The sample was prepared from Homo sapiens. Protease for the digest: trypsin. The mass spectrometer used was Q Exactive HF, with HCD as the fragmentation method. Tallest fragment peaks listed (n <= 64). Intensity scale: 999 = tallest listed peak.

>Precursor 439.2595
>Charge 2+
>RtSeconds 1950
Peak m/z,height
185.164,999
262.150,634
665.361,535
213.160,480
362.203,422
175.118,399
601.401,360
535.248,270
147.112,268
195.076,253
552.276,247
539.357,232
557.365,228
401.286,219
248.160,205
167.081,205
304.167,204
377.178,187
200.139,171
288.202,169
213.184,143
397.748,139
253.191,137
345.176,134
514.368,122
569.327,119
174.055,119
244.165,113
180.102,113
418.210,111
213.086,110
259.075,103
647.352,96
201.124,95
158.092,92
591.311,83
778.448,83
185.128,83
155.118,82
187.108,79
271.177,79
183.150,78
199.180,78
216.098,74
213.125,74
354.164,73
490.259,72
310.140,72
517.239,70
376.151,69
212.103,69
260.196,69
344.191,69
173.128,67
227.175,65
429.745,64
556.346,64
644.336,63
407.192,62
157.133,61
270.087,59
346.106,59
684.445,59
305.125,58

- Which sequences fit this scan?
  {"VIIW[Trp->Kynurenin]NTK": 0.90}

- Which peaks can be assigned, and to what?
  y1 147.112, y2 248.160, y3 362.203, y4 552.276, y5 665.361, y6 778.448, b2 213.160, y3-H2O 344.191, y3-NH3 345.176, y4-NH3 535.248, y5-H2O 647.352, a2 185.164, internal IW[Trp->Kynurenin]N 418.210

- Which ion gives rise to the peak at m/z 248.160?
  Assignment for m/z 248.160: y2, i.e. the last 2 residues (TK), charge 1+.